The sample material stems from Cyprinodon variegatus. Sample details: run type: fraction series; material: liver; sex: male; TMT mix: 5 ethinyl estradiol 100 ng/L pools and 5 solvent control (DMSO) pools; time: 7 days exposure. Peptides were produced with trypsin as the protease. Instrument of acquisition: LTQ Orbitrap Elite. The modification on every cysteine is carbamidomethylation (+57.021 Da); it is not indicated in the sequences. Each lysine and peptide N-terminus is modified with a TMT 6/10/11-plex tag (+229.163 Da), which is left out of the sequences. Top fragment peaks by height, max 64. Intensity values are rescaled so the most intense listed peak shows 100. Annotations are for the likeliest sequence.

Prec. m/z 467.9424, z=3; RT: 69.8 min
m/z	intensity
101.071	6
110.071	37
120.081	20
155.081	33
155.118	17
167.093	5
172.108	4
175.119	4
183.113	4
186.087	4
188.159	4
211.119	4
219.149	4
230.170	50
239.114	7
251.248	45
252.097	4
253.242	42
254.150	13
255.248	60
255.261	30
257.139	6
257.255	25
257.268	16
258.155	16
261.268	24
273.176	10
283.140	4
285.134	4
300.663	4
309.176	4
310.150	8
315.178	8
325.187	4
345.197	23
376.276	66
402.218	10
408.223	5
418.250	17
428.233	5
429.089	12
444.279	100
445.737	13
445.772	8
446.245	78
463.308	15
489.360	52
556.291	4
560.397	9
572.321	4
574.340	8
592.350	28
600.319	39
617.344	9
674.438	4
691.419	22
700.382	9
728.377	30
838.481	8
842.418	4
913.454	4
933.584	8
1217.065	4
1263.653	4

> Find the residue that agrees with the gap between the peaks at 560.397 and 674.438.
A difference of 114.041 is observed; it matches asparagine (N), residue mass 114.043.

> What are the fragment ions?
imm. Q (101.071) | intact tag (230.170) | int. PGQ (283.140) | b1 (345.197) | y1 (376.276) | a2 (418.250) | b2-H2O (428.233) | b2 (446.245) | y2 (489.360) | y3 (560.397) | a4 (572.321) | b4 (600.319) | y4 (674.438) | a5 (700.382) | b5 (728.377) | b6 (842.418) | b7 (913.454)

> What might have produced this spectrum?
1. DTPGQNALK, 0.99

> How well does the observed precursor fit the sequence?
The theoretical value, m/z 467.9416, yields a relative error of +1.7 ppm.